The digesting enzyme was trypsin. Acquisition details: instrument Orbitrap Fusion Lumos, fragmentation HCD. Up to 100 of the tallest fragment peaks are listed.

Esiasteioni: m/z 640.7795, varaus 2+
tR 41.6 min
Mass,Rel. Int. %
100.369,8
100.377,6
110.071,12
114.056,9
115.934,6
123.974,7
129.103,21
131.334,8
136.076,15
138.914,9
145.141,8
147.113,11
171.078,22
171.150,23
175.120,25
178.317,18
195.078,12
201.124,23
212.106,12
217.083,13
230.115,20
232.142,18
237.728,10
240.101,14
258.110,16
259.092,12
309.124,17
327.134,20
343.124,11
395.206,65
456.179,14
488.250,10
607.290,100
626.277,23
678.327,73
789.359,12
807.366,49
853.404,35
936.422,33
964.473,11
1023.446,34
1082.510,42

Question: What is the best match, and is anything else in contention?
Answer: (+42.01)-AGSSEEAPDYGR, secure

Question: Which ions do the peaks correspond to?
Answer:
- b1, 114.06
- Y immonium, 136.08
- b2, 171.08
- y1, 175.12
- int(SE), 217.08
- a3, 230.12
- y2, 232.14
- b3-18, 240.10
- b3, 258.11
- int(EE), 259.09
- b4-18, 327.13
- y3, 395.21
- b5-18, 456.18
- y5, 607.29
- y6, 678.33
- y7-18, 789.36
- y7, 807.37
- y8, 936.42
- y9, 1023.45

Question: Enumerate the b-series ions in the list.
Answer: b1, b2 and b3.

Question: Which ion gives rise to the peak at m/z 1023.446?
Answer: The ion at m/z 1023.446 is y9, corresponding to the last 9 residues (SEEAPDYGR), charge 1+.

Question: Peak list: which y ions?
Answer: y1, y2, y3, y5, y6, y7, y8 and y9.

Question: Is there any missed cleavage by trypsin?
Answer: There are none.